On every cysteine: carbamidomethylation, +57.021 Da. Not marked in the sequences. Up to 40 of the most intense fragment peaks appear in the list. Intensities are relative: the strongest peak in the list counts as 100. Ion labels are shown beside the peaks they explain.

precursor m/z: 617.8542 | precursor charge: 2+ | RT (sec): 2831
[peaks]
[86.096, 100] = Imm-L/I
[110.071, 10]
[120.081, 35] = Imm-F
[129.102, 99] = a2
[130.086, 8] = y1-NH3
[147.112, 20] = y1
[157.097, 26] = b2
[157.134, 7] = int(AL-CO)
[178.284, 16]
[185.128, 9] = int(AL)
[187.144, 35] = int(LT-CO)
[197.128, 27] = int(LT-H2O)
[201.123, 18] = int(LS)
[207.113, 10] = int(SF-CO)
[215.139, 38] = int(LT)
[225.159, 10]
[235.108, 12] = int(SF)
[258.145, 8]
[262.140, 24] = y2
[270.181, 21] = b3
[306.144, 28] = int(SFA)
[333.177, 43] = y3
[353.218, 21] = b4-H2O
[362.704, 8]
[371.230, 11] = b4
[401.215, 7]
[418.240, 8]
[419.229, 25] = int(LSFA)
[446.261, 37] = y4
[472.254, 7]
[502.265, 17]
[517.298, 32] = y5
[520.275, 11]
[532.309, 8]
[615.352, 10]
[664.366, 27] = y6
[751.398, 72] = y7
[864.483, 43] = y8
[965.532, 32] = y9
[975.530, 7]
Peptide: GVLTLSFALADK
Probability correct: 99%
Modifications: none; Calculated monoisotopic mass: 1233.6969 Da; Mass error: -2.5 ppm; Backbone bonds with an ion: 10 of 11; Source protein: Phosphopentomutase (PGM2, Q96G03); Protein positions: 301-312; Precursor neutral mass: 1233.694 Da; Order not fixed by the main ion series: G1-V2

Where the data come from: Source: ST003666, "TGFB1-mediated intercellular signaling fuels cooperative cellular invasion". The sample originates from Homo sapiens. The sample: material: conditioned medium; strain: leader subpopulation. Peptides were produced with trypsin as the protease. Instrument: Thermo Orbitrap Fusion Lumos Tribrid (fragmentation by HCD).